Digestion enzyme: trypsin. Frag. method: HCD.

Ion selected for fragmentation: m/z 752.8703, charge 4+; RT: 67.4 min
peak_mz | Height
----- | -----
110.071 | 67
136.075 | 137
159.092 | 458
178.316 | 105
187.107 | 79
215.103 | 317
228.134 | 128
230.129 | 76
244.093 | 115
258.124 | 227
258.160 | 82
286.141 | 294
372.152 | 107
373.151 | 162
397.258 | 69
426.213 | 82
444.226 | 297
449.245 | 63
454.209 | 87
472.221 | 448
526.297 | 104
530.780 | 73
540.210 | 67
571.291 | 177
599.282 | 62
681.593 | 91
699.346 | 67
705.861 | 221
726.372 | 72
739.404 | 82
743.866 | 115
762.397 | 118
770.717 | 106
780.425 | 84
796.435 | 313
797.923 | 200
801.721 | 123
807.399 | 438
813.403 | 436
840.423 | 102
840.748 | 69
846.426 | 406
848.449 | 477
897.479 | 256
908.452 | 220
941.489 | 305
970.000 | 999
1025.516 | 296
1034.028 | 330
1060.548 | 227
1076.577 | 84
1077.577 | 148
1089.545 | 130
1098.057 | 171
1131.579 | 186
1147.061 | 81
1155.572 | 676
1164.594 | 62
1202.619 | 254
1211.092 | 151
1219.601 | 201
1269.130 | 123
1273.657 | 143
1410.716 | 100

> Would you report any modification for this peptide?
Nope.

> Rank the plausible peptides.
VDAWVQDQQGWTALHAAAYTGNVEHIK, 99%

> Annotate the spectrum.
imm H: 110.07
imm Y: 136.08
imm W: 159.09
a2: 187.11
b2: 215.10
internal-VQ: 228.13
internal-AW-CO: 230.13
internal-QD: 244.09
internal-AW: 258.12
b3: 286.14
internal-QDQ: 372.15
internal-DAW: 373.15
y3: 397.26
a4: 444.23
y8++: 449.25
b4-H2O: 454.21
b4: 472.22
y4: 526.30
y9++: 530.78
b5: 571.29
y24++++: 681.59
b6: 699.35
y13++: 705.86
y6: 739.40
y14++: 762.40
y21+++: 770.72
y7: 796.44
y15++: 797.92
y22+++: 813.40
y23+++: 846.43
y16++: 848.45
y8: 897.48
y24+++: 908.45
y17++: 941.49
y18++: 970.00
y19-NH3++: 1025.52
y19++: 1034.03
y9: 1060.55
y20-NH3++: 1089.55
y20++: 1098.06
y10: 1131.58
y21-NH3++: 1147.06
y21++: 1155.57
y11: 1202.62
y22-NH3++: 1211.09
y22++: 1219.60
y23++: 1269.13
y12: 1273.66
y13: 1410.72